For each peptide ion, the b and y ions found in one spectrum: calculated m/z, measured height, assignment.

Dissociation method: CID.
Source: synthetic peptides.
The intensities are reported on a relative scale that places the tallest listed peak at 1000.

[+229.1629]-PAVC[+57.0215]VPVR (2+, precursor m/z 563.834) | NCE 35
  175.119  210 y1+
  274.187  10 y2+
  327.223  10 b1+
  365.207  10 y6++
  371.240  140 y3+
  398.260  240 b2+
  400.726  10 y7++
  470.309  100 y4+
  497.328  250 b3+
  630.339  260 y5+
  657.359  510 b4+
  729.408  280 y6+
  756.428  1000 b5+
  800.445  190 y7+
  853.480  70 b6+
  952.549  470 b7+

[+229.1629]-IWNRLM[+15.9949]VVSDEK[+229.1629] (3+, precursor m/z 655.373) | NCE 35
  376.276  200 y1+
  505.318  1000 y2+
  620.345  400 y3+
  629.371  200 b8++
  707.377  400 y4+
  730.400  1000 b10++
  806.446  200 y5+
  811.432  400 y11++
  905.514  400 y6+

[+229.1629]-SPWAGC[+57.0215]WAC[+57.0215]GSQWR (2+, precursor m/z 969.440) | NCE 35
  317.202  290 b1+
  361.198  40 y2+
  414.255  10 b2+
  432.693  20 y7++
  489.257  40 y3+
  576.289  40 y4+
  600.334  250 b3+
  633.310  180 y5+
  634.258  40 y10++
  669.777  20 y11++
  671.371  330 b4+
  728.393  130 b5+
  762.817  30 y12++
  793.341  330 y6+
  811.343  600 y13++
  864.378  360 y7+
  888.424  230 b6+
  1050.457  320 y8+
  1074.503  180 b7+
  1145.540  300 b8+
  1210.488  160 y9+
  1267.510  790 y10+
  1305.571  130 b9+
  1338.547  580 y11+
  1362.592  50 b10+
  1449.624  70 b11+
  1524.626  110 y12+
  1577.683  120 b12+
  1621.679  1000 y13+
  1763.762  80 b13+

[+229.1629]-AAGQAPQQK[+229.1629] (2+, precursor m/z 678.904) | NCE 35
  301.207  130 b1+
  365.226  40 y4++
  372.244  150 b2+
  376.276  310 y1+
  400.745  80 y5++
  429.266  80 b3+
  493.285  30 y7++
  504.334  190 y2+
  557.324  560 b4+
  628.362  670 b5+
  632.393  200 y3+
  725.414  30 b6+
  729.446  1000 y4+
  800.483  330 y5+
  853.473  120 b7+
  928.541  20 y6+
  981.531  90 b8+
  985.563  210 y7+
  1056.600  230 y8+

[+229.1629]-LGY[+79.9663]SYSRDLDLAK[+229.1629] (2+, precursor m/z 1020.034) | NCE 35
  343.254  20 b1+
  376.276  190 y1+
  400.276  30 b2+
  447.313  100 y2+
  530.322  20 y7++
  560.397  830 y3+
  573.838  10 y8++
  643.305  30 b3+
  675.424  100 y4+
  698.885  10 y10++
  730.337  20 b4+
  740.340  30 b10++
  788.508  480 y5+
  796.882  20 b11++
  820.400  20 y11++
  832.400  70 b12++
  848.911  90 y12++
  893.401  70 b5+
  903.535  120 y6+
  980.433  1000 b6+
  1059.636  50 y7+
  1136.534  100 b7+
  1146.668  70 y8+
  1251.561  440 b8+
  1309.731  40 y9+
  1364.645  80 b9+
  1396.763  30 y10+
  1479.672  860 b10+
  1592.756  70 b11+
  1663.793  130 b12+
  1696.814  30 y12+

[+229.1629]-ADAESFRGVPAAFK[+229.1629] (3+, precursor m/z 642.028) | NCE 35
  301.207  40 b1+
  376.276  110 y1+
  381.739  80 y5++
  416.234  440 b2+
  487.271  40 b3+
  503.761  280 b7++
  523.344  170 y2+
  532.272  110 b8++
  537.835  30 y8++
  581.806  200 b9++
  594.381  140 y3+
  611.369  40 y9++
  616.314  290 b4+
  630.333  30 b10++
  654.885  570 y10++
  665.418  90 y4+
  701.370  60 b12++
  703.346  60 b5+
  719.406  40 y11++
  754.925  1000 y12++
  762.471  500 y5+
  774.904  90 b13++
  812.438  170 y13++
  850.414  50 b6+
  861.540  40 y6+
  918.561  120 y7+
  1162.605  30 b9+

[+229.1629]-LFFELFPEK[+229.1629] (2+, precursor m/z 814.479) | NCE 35
  343.254  220 b1+
  375.223  10 y4++
  376.276  360 y1+
  490.323  230 b2+
  505.318  40 y2+
  602.371  1000 y3+
  637.391  130 b3+
  643.355  10 y8++
  749.440  400 y4+
  766.434  360 b4+
  862.524  190 y5+
  879.518  370 b5+
  991.566  90 y6+
  1026.586  320 b6+
  1138.635  110 y7+
  1252.682  30 b8+
  1285.703  70 y8+

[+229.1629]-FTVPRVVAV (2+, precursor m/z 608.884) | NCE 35
  189.123  39 y2+
  288.192  39 y3+
  387.260  59 y4+
  465.292  157 b6++
  478.286  471 b2+
  514.826  353 b7++
  550.345  980 b8++
  577.355  1000 b3+
  640.414  549 y6+
  674.407  20 b4+
  739.482  274 y7+
  830.509  59 b5+
  840.530  921 y8+
  1028.645  39 b7+
  1099.682  20 b8+

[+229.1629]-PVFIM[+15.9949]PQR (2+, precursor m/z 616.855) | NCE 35
  175.119  47 y1+
  274.136  12 y4++
  400.230  294 y3+
  426.291  459 b2+
  547.266  118 y4+
  573.360  553 b3+
  660.350  224 y5+
  686.444  753 b4+
  807.418  412 y6+
  833.479  1000 b5+
  906.487  118 y7+
  1058.591  247 b7+

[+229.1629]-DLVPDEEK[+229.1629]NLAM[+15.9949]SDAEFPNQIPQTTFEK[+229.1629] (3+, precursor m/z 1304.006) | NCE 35
  376.276  27 y1+
  458.281  41 b2+
  505.318  14 y2+
  540.300  14 y7++
  557.350  151 b3+
  749.911  14 b9++
  753.434  68 y4+
  766.420  68 y11++
  769.429  110 b5+
  806.453  27 b10++
  839.954  27 y12++
  841.972  41 b11++
  854.482  41 y5+
  898.472  41 b6+
  915.490  14 b12++
  939.994  27 y14++
  982.541  14 y6+
  1016.519  219 b14++
  1027.515  41 b7+
  1052.038  68 b15++
  1079.593  1000 y7+
  1114.541  27 y17++
  1116.559  233 b16++
  1190.093  411 b17++
  1192.677  137 y8+
  1206.601  41 y19++
  1238.620  14 b18++
  1263.623  68 y20++
  1320.736  55 y9+
  1359.670  301 b20++
  1384.772  247 b8+
  1416.212  548 b21++
  1434.779  27 y10+
  1442.252  41 y21++
  1506.773  27 y22++
  1528.768  27 b23++
  1531.832  384 y11+
  1571.294  96 y23++
  1579.292  27 b24++
  1611.899  41 b10+
  1629.816  14 b25++
  1677.334  219 y25++
  1678.900  151 y12+
  1682.937  27 b11+
  1703.350  14 b26++
  1726.868  41 y26++
  1767.871  27 b27++
  1783.410  27 y27++
  1807.943  27 y13+
  1878.980  192 y14+

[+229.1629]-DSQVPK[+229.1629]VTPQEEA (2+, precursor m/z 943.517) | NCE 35
  345.197  500 b1+
  432.229  100 b2+
  557.337  250 b6++
  560.288  420 b3+
  573.251  310 y5+
  606.871  210 b7++
  614.343  10 y9++
  657.395  480 b8++
  659.356  610 b4+
  663.877  30 y10++
  674.299  200 y6+
  705.922  30 b9++
  727.906  50 y11++
  756.409  70 b5+
  769.951  340 b10++
  771.422  70 y12++
  773.368  40 y7+
  834.472  700 b11++
  898.993  940 b12++
  1113.667  140 b6+
  1130.625  40 y8+
  1212.735  360 b7+
  1227.678  1000 y9+
  1313.783  450 b8+
  1326.747  70 y10+
  1454.805  40 y11+
  1541.837  580 y12+

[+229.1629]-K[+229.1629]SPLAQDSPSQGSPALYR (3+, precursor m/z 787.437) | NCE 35
  338.182  40 y2+
  442.802  120 b4++
  451.266  10 y3+
  478.321  120 b5++
  538.280  30 y10++
  542.350  160 b6++
  581.796  10 y11++
  587.428  50 b1+
  599.863  1000 b7++
  619.356  110 y5+
  643.379  240 b8++
  674.460  40 b2+
  691.906  20 b9++
  706.388  50 y6+
  735.422  50 b10++
  763.410  180 y7+
  771.513  20 b3+
  799.451  50 b11++
  827.962  40 b12++
  871.478  90 b13++
  884.597  40 b4+
  891.468  60 y8+
  955.634  120 b5+
  978.500  80 y9+
  1012.065  50 b16++
  1075.553  270 y10+
  1083.693  30 b6+
  1093.597  50 b17++
  1162.585  260 y11+
  1198.720  50 b7+
  1277.612  60 y12+
  1285.752  50 b8+
  1405.671  20 y13+
  1476.708  20 y14+

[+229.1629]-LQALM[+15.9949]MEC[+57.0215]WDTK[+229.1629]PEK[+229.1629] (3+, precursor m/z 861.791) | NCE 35
  301.689  80 y3++
  343.254  110 b1+
  376.276  330 y1+
  471.313  520 b2+
  480.318  70 y4++
  505.318  40 y2+
  530.842  1000 y5++
  542.350  190 b3+
  588.355  120 y6++
  602.371  740 y3+
  655.434  220 b4+
  681.395  100 y7++
  761.410  350 y8++
  802.469  70 b5+
  825.932  250 y9++
  891.452  120 y10++
  933.510  170 b6+
  959.629  420 y4+
  964.970  110 y11++
  991.501  510 b12++
  1021.512  110 y12++
  1040.027  10 b13++
  1057.030  170 y13++
  1060.677  120 y5+
  1062.552  100 b7+
  1104.549  240 b14++
  1121.060  140 y14++
  1175.704  90 y6+
  1222.583  50 b8+
  1361.783  30 y7+
  1408.662  10 b9+
  1521.814  10 y8+
  1523.689  280 b10+
  1624.737  30 b11+